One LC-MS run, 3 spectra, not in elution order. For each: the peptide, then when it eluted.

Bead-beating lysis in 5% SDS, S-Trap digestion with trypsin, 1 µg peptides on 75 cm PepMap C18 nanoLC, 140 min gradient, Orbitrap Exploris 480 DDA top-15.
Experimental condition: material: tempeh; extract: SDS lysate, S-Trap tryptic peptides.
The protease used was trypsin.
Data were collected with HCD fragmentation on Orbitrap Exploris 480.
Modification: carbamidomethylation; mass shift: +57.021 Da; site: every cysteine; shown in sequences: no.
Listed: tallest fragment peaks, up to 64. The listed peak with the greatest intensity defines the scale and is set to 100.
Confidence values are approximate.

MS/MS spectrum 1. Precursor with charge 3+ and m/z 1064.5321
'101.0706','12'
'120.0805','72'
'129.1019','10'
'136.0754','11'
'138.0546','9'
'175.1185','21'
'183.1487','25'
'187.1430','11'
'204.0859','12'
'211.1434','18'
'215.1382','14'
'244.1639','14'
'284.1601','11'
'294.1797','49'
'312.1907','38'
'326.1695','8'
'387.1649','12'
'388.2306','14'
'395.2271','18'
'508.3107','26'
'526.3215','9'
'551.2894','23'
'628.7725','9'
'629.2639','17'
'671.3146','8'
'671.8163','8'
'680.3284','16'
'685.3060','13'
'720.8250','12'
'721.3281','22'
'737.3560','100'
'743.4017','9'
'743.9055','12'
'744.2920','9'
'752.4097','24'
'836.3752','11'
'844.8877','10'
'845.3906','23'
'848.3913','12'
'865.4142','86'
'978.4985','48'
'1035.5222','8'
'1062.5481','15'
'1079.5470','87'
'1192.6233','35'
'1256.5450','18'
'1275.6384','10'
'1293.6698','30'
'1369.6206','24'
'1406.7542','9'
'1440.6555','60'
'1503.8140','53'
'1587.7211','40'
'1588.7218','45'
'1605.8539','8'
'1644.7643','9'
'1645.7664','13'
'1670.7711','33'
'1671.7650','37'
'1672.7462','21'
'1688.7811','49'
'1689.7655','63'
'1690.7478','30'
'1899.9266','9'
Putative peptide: [-17.0265]-QFQNQDIFHDLAFTPLTITLQGEYNVR
Confidence in the match: secure
Ion assignments:
y1: 175.1185
y3: 388.2306
y4: 551.2894
y5: 680.3284
y6: 737.3560
y7: 865.4142
y8: 978.4985
y9: 1079.5470
y10: 1192.6233
y11: 1293.6698
y12: 1406.7542
y13: 1503.8140
y13^2: 752.4097
b3: 387.1649
b5: 629.2639
b6: 744.2920
b10: 1256.5450
b10^2: 628.7725
b11: 1369.6206
b11^2: 685.3060
b12: 1440.6555
b12^2: 720.8250
b13: 1587.7211
b14: 1688.7811
b14^2: 844.8877
y7-NH3: 848.3913
y13-H2O^2: 743.4017
y13-NH3^2: 743.9055
b14-H2O: 1670.7711
b14-NH3: 1671.7650
b14-NH3^2: 836.3752
int. PL-CO: 183.1487
int. LT-CO: 187.1430
int. PL: 211.1434
int. LT: 215.1382
int. TPL-H2O: 294.1797
int. TPL: 312.1907
int. PLTIT: 526.3215
Imm-Q: 101.0706
Imm-F: 120.0805
Imm-Y: 136.0754
b13 13C: 1588.7218
Recorded at 121.5 min

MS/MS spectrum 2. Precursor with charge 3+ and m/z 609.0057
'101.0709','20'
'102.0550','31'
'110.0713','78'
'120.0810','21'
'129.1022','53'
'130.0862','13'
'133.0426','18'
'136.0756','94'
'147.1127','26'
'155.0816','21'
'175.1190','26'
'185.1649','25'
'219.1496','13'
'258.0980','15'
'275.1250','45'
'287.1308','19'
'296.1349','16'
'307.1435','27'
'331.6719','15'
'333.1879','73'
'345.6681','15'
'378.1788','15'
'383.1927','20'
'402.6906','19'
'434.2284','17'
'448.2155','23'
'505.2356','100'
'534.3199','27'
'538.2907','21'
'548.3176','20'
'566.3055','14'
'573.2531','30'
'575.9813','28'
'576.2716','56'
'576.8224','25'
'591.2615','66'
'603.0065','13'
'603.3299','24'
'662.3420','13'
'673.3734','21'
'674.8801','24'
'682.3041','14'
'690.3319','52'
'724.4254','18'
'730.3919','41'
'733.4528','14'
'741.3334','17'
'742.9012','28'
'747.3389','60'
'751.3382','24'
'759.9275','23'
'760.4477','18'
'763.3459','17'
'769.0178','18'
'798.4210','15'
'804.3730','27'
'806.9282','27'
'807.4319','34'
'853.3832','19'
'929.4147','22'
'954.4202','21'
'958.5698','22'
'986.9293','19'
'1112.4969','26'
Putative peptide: VLQHRVPAGHGPVVACK
Confidence in the match: secure
Ion assignments:
y1: 147.1127
y2: 307.1435
y3: 378.1788
y6: 673.3734
y7: 730.3919
y8^2: 434.2284
y14^2: 742.9012
y15^2: 806.9282
y15^3: 538.2907
y16^3: 575.9813
b6: 733.4528
b9: 958.5698
b10^2: 548.3176
b11^2: 576.8224
b13^2: 674.8801
b14^2: 724.4254
b15^2: 759.9275
y1-H2O: 129.1022
y1-NH3: 130.0862
y15-NH3^2: 798.4210
a2: 185.1649
prec-H2O^3: 603.0065
prec-NH3^3: 603.3299
Imm-Q: 101.0709
Imm-H: 110.0713
Imm-C(cam): 133.0426
y15^2 13C: 807.4319
Likely co-fragmented peptide: HHGTTGVNPGIDTHNQQHGTTGGYAGDTGR (5+, m/z 609.48): y1 175.1190, b2 275.1250, y3 333.1879, y4 448.2155, y5 505.2356, y6 576.2716, b6 591.2615, b7 690.3319, b8 804.3730, y9 853.3832, y12 1112.4969
Recorded at 36.9 min

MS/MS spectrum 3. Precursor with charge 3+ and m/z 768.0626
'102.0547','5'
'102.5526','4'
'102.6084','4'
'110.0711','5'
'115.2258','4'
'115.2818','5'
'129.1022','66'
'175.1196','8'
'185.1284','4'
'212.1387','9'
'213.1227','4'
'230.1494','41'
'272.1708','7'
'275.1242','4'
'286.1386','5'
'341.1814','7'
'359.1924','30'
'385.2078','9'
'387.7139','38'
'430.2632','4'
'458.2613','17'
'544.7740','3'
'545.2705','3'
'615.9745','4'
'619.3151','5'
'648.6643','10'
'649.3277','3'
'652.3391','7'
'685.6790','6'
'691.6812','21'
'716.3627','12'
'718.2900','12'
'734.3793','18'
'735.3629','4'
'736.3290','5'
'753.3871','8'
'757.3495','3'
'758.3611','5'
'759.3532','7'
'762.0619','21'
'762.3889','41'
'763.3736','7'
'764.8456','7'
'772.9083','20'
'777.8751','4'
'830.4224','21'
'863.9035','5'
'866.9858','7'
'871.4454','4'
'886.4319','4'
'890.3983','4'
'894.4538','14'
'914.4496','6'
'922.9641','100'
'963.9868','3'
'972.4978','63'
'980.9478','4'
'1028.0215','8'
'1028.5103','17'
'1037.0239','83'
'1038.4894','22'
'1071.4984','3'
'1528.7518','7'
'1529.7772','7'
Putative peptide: TKEVGQDIQSKAQDTREAAAR
Confidence in the match: secure
Ion assignments:
y1: 175.1196
y7^2: 387.7139
y10^2: 544.7740
y12^2: 652.3391
y13^2: 716.3627
y14^2: 772.9083
y15^2: 830.4224
y16^2: 894.4538
y17^2: 922.9641
y18^2: 972.4978
y18^3: 648.6643
y19^2: 1037.0239
y19^3: 691.6812
y20^3: 734.3793
b2: 230.1494
b3: 359.1924
b4: 458.2613
b7: 758.3611
b8: 871.4454
b14: 1528.7518
y17-NH3^2: 914.4496
y18-NH3^2: 963.9868
y19-H2O^2: 1028.0215
y19-NH3^2: 1028.5103
b2-H2O: 212.1387
b2-NH3: 213.1227
b3-H2O: 341.1814
a4: 430.2632
prec-H2O^3: 762.0619
prec-NH3^3: 762.3889
int. EVG: 286.1386
Imm-E: 102.0547
y10^2 13C: 545.2705
Recorded at 36.5 min